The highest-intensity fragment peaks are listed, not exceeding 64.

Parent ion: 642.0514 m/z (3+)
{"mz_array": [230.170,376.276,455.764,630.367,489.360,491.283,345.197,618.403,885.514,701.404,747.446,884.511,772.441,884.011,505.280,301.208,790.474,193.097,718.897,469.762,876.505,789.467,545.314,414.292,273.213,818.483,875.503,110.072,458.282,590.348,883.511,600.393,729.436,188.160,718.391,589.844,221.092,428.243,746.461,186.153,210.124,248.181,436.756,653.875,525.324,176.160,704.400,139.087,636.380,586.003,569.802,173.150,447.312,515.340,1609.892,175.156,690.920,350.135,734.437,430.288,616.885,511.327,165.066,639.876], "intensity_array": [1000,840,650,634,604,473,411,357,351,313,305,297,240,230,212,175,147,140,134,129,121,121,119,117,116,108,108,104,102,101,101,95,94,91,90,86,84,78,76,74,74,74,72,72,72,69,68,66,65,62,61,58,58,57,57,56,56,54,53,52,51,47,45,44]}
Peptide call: (tmt)-DLSFK(tmt)EQELK(tmt) [0.99]
Molecular formula: C79[13C]12H149N16[15N]3O25 | Error: +2.0 ppm | Share of listed intensity explained: 42% | Source protein: Mitogen-activated protein kinase kinase kinase 20 (Map3k20, Q9ESL4) | Organism: Mus musculus | Precursor neutral mass: 1923.132 Da | Order taken from the database: none
Annotated peaks:
intact tag	230.17
b1	345.20
y1	376.28
a2	430.29
b2	458.28
y2	489.36
b5^2	525.32
b3	545.31
b6^2	589.84
b6^2 isotope	590.35
y3-18	600.39
y6^2	616.89
y3	618.40
p-17^3	636.38
b7^2	653.88
b8^2	718.39
b8^2 isotope	718.90
y4-17	729.44
y4	746.46
y9^2	790.47
y5	875.50

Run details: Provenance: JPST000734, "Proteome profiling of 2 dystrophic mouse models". The material is from Mus musculus. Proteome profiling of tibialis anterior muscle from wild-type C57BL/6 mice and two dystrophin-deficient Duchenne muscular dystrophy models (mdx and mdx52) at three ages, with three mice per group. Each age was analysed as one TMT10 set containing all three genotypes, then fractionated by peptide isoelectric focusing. Conditions of this sample: strain: C57BL/6 background; material: tibialis anterior muscle; health: mixed: healthy and Duchenne muscular dystrophy models; time: 16 weeks of age; multiplexed genotypes: wild type, mdx, mdx52 (3 mice each); fraction: IEF fraction 61. Digestion protease: trypsin. Tandem mass spectra were obtained on Q Exactive by means of HCD fragmentation.